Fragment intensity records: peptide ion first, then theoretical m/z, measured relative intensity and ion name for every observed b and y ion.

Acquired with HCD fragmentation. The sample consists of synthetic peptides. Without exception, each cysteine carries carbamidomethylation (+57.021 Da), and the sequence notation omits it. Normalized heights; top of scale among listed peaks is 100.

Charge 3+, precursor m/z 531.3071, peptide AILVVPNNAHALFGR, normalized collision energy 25
175.1190 1 y1
185.1284 38 b2
232.1404 1 y2
298.2125 26 b3
350.6981 1 y6++
379.2088 1 y3
386.2166 1 y7++
397.2809 12 b4
443.2381 1 y8++
492.2929 1 y4
496.3493 2 b5
500.2596 2 y9++
548.7859 100 y10++
563.3300 1 y5
598.3202 49 y11++
647.8544 19 y12++
700.3889 1 y6
704.3964 25 y13++
709.4012 1 b14++
760.9384 1 y14++
771.4260 1 y7
885.4689 1 y8
999.5119 1 y9
1029.5840 1 b10
1096.5647 6 y10
1195.6331 1 y11

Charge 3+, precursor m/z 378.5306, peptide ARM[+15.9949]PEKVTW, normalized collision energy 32
188.0941 31 b3++
205.0972 80 y1
228.1455 100 b2
306.1448 38 y2
365.1892 7 b6++
375.1809 100 b3
405.2133 8 y3
414.7234 18 b7++
533.3082 12 y4
601.2762 69 b5
729.3712 30 b6

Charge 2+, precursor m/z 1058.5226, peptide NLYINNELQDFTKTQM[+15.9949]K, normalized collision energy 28
147.1128 2 y1
228.1343 36 b2
294.1482 16 y2
391.1976 100 b3
422.2068 11 y3
504.2816 17 b4
523.2545 26 y4
618.3246 8 b5
651.3494 21 y5
732.3675 3 b6
752.3971 17 y6
806.8854 22 y13++
861.4101 20 b7
863.4274 40 y14++
899.4655 28 y7
944.9591 70 y15++
974.4942 11 b8
985.4698 4 b16++
1001.5012 13 y16++
1014.4924 32 y8
1142.5510 23 y9
1217.5797 8 b10
1255.6351 25 y10
1384.6777 14 y11
1498.7206 13 y12
1612.7635 21 y13
1725.8477 3 y14

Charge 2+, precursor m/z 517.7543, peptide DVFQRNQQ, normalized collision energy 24
147.0764 21 y1
215.1026 37 b2
275.1350 3 y2
337.1725 1 y5++
362.1711 10 b3
380.6905 1 b6++
389.1779 3 y3
410.7067 100 y6++
444.7198 9 b7++
460.2408 3 y7++
490.2296 2 b4
545.2791 23 y4
646.3307 8 b5
673.3376 33 y5
760.3737 9 b6
820.4060 54 y6
888.4323 22 b7

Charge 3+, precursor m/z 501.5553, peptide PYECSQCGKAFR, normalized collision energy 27
175.1190 5 y1
261.1234 20 b2
289.6741 2 y5++
322.1874 4 y2
369.6894 5 y6++
390.1660 7 b3
393.2245 15 y3
433.7187 2 y7++
477.2347 11 y8++
521.3195 3 y4
550.1966 3 b4
555.7208 1 b9++
557.2501 46 y9++
578.3409 15 y5
591.2393 1 b10++
621.7714 100 y10++
637.2286 2 b5
664.7736 1 b11++
703.3030 100 y11++
738.3716 13 y6
765.2872 2 b6
866.4301 3 y7
925.3179 1 b7
953.4622 7 y8
982.3394 1 b8
1113.4928 3 y9

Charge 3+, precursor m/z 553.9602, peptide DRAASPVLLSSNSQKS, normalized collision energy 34
106.0499 11 y1
234.1448 14 y2
251.1244 1 b5++
272.1353 1 b2
282.1428 1 y5++
299.6508 30 b6++
349.1850 6 b7++
362.2034 5 y3
369.1748 2 y7++
405.7271 12 b8++
414.2096 4 b4
425.7169 2 y8++
449.2354 8 y4
462.2691 3 b9++
501.2416 46 b5
531.7931 1 y10++
563.2784 8 y5
598.2944 1 b6
650.3104 20 y6
697.3628 100 b7
737.3424 52 y7
810.4468 60 b8
850.4265 23 y8
923.5309 5 b9
963.5106 10 y9

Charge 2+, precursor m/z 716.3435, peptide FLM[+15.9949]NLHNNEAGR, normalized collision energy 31
261.1598 18 b2
303.1775 19 y3
399.1861 7 y7++
408.1952 13 b3
432.2201 5 y4
512.7496 12 y9++
522.2381 9 b4
546.2631 15 y5
586.2673 43 y10++
635.3221 7 b5
642.8093 14 y11++
660.3060 47 y6
772.3810 4 b6
797.3649 100 y7
910.4490 16 y8
1024.4918 35 y9
1171.5272 5 y10

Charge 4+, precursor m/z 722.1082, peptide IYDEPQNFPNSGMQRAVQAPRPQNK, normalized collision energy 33
131.0815 2 y2++
147.1128 3 y1
261.1557 2 y2
277.1547 17 b2
392.1816 29 b3
486.2671 2 y4
521.2242 6 b4
594.6444 1 y16+++
626.9954 36 y17+++
676.0182 10 y18+++
696.8946 2 y12++
714.0325 2 y19+++
739.4210 6 y6
756.7187 2 y20+++
762.4148 2 y13++
789.0696 48 y21+++
790.9255 7 y14++
810.4581 2 y7
834.4415 14 y15++
860.3785 2 b7
891.4630 15 y16++
938.5167 4 y8
939.9894 100 y17++
1013.5236 22 y18++
1070.5450 32 y19++
1134.5743 7 y20++
1183.1007 4 y21++

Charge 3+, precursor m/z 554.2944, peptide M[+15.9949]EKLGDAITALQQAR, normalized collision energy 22
175.1190 5 y1
246.1561 12 y2
251.6402 3 y4++
308.1823 18 y5++
343.7008 9 y6++
374.2146 33 y3
381.1786 17 b7++
394.2247 78 y7++
437.7206 34 b8++
488.2444 56 b9++
502.2732 97 y4
523.7630 36 b10++
580.3050 20 b11++
615.3573 87 y5
644.3343 9 b12++
686.3944 65 y6
692.8990 42 y13++
708.3636 6 b13++
761.3498 72 b7
787.4421 100 y7
874.4339 52 b8
975.4816 12 b9
1046.5187 22 b10

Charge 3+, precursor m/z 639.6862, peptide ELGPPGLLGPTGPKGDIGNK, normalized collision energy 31
131.0815 1 y2++
147.1128 7 y1
243.1339 9 b2
261.1557 3 y2
300.1554 2 b3
318.1772 5 y3
397.2082 1 b4
414.7323 1 y8++
431.2613 19 y4
443.2431 2 y9++
494.2609 1 b5
542.2933 7 y11++
546.2882 1 y5
570.8040 31 y12++
603.3097 3 y6
627.3461 31 y13++
683.8881 10 y14++
712.3988 23 y15++
743.8986 1 b16++
760.9252 100 y16++
800.4407 2 b17++
809.4516 16 y17++
828.4574 3 y8
828.9514 1 b18++
837.9623 27 y18++
885.4789 3 y9
986.5266 1 y10
1083.5793 7 y11
1140.6007 10 y12
1253.6848 4 y13
1520.8431 1 y16